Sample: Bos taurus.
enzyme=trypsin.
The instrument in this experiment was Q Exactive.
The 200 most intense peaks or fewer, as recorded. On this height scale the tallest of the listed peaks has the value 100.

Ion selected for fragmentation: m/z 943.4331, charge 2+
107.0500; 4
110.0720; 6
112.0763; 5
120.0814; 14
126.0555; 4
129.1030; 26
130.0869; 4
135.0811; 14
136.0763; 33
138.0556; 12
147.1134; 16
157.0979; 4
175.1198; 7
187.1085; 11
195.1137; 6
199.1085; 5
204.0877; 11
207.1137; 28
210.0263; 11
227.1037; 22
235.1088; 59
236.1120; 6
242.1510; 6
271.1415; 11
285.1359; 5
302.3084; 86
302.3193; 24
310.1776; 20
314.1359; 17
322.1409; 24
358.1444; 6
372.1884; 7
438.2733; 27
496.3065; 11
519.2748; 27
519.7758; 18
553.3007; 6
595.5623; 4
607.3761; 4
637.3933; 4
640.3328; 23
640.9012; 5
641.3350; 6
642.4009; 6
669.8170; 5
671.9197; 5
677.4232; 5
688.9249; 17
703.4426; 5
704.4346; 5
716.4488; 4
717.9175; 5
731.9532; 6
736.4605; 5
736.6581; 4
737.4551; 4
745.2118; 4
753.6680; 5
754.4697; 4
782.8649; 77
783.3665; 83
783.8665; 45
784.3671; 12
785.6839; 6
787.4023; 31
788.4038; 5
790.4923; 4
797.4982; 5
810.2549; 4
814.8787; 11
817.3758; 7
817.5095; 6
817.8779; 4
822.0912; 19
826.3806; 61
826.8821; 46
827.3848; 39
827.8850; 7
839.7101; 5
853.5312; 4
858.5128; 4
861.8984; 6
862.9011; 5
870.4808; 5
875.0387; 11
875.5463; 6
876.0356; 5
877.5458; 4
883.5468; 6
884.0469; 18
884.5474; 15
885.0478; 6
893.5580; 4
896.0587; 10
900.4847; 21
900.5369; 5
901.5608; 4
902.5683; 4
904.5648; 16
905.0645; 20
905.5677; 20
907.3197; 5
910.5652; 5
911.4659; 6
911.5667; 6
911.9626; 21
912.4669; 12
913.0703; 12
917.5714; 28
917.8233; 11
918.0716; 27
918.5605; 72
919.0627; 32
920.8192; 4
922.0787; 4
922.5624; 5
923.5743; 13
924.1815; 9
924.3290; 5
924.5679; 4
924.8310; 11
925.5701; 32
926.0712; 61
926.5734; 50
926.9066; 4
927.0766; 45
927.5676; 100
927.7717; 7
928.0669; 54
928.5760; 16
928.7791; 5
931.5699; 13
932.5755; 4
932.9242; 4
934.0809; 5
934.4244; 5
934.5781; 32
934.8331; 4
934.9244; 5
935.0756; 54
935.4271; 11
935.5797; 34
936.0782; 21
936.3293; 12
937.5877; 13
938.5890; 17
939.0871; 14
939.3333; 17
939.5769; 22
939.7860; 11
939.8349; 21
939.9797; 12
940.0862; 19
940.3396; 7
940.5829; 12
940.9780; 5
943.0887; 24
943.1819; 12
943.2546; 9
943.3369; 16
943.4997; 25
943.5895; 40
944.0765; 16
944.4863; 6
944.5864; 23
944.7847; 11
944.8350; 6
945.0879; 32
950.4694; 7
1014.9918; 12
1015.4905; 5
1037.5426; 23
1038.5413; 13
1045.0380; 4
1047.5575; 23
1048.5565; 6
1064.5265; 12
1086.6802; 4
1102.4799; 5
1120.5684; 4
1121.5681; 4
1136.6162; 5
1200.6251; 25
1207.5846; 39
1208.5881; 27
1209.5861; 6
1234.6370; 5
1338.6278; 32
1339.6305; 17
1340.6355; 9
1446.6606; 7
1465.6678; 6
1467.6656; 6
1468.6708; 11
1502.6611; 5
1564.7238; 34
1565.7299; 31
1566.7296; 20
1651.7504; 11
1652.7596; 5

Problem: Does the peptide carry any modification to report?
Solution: Reportable modification: yes; carbamidomethylation on C7.

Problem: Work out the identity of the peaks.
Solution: y1 +K 147.1134, y2 +Y 310.1776, y3 +K 438.2733, y4 +D 553.3007, y5 +S 640.3328, y6 +F 787.4023, y7 +L 900.4847, y8 +F 1047.5575, y9 +C[+57.0215] 1207.5846, y10 +M 1338.6278, y10^2 669.8170, y11 +E 1467.6656, y12 +P 1564.7238, y12^2 782.8649, y13 +S 1651.7504, y13^2 826.3806, y14^2 +A 861.8984, b2 +YA 235.1088, b3 +S 322.1409, y1-H2O 129.1030, y1-NH3 130.0869, y13-H2O^2 817.3758, a2 207.1137, prec-H2O^2 934.4244, int SPE 314.1359, int PEM 358.1444, Imm-F 120.0814, Imm-Y 136.0763, b2 M+1 236.1120, y5 M+1 641.3350, y12^2 M+1 783.3665, y12^2 M+2 783.8665, y12^2 M+3 784.3671, y6 M+1 788.4038, y13-H2O^2 M+1 817.8779, y13^2 M+1 826.8821, y13^2 M+2 827.3848, y13^2 M+3 827.8850, prec-H2O^2 M+1 934.9244, prec-H2O^2 M+2 935.4271, y8 M+1 1048.5565, y9 M+1 1208.5881, y9 M+2 1209.5861, y10 M+1 1339.6305, y10 M+2 1340.6355, y11 M+1 1468.6708, y12 M+1 1565.7299, y12 M+2 1566.7296, y13 M+1 1652.7596

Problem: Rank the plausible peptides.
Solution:
#1 YASPEMC[+57.0215]FLFSDKYK	near certain, 99%

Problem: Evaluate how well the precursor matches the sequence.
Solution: From the calculated m/z, 943.4286, an error of +4.8 ppm follows.

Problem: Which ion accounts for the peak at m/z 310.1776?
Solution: The peak at m/z 310.1776 is the ion y2, which here means the last 2 residues (YK), charge 1+.